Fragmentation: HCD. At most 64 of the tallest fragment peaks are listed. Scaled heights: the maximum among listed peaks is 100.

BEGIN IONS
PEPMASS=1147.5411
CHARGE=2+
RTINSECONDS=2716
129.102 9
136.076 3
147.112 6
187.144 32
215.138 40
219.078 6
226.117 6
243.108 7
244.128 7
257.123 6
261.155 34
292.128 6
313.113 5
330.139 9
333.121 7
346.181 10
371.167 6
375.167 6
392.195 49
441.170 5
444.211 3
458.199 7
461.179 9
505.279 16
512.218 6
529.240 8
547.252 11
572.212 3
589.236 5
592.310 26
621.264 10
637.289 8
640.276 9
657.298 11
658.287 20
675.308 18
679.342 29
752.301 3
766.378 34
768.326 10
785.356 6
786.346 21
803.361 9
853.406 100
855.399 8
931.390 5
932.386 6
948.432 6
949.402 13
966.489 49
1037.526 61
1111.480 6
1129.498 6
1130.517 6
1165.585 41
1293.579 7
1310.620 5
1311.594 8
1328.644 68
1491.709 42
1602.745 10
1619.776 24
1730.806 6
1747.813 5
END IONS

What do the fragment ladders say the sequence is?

The neutral mass is 2293.068 Da for the 2+ precursor at m/z 1147.5411.

From a start of water plus a proton (19.018), the y ions read from the C-terminal end:
y1 147.112: +128.094 = K
y2 261.155: +114.043 = N
y3 392.195: +131.040 = M
y4 505.279: +113.084 = L/I
y5 592.310: +87.031 = S
y6 679.342: +87.032 = S
y7 766.378: +87.036 = S
y8 853.406: +87.028 = S
y9 966.489: +113.083 = L/I
y10 1037.526: +71.037 = A
y11 1165.585: +128.059 = Q
y12 1328.644: +163.059 = Y
y13 1491.709: +163.065 = Y
y14 1619.776: +128.067 = Q
What remains between the final y ion and the whole peptide (MH+)? 674.30 = an open gap

b fragments, read from the N-terminus, starting with one proton (1.007):
b2 215.138: +214.131 = possibly L/I + T (order not shown)
b3 346.181: +131.043 = M
b5 547.252: +201.071 = possibly N + S (order not shown)
b6 675.308: +128.056 = Q
b? 1129.498: +454.190 = an open gap

The steps fix [214.131 Da]M[201.071 Da]QQYYQALSSSSLMNK, where a mass stands for residues that they leave open. L is written for L/I.

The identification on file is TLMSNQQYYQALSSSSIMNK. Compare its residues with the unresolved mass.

The gap of 214.131 is TL, calculated 214.132.
The gap of 201.071 is SN, calculated 201.075.
Total: 2293.072 Da calculated, 2293.068 Da from the precursor.

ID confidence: 99%
Fragment annotation:
* 147.112 = y1
* 261.155 = y2
* 392.195 = y3
* 505.279 = y4
* 592.310 = y5
* 679.342 = y6
* 766.378 = y7
* 853.406 = y8
* 966.489 = y9
* 1037.526 = y10
* 1165.585 = y11
* 1328.644 = y12
* 1491.709 = y13
* 1619.776 = y14
* 1747.813 = y15
* 215.138 = b2
* 346.181 = b3
* 547.252 = b5
* 675.308 = b6
* 1129.498 = b9
* 129.102 = y1-H2O
* 244.128 = y2-NH3
* 375.167 = y3-NH3
* 1602.745 = y14-NH3
* 1730.806 = y15-NH3
* 529.240 = b5-H2O
* 657.298 = b6-H2O
* 658.287 = b6-NH3
* 785.356 = b7-H2O
* 786.346 = b7-NH3
* 949.402 = b8-NH3
* 1111.480 = b9-H2O
* 187.144 = a2
* 219.078 = int MS
* 243.108 = int NQ
* 257.123 = int QQ
* 292.128 = int QY
* 330.139 = int SNQ
* 333.121 = int MSN
* 371.167 = int NQQ
* 458.199 = int SNQQ
* 461.179 = int MSNQ
* 136.076 = immonium Y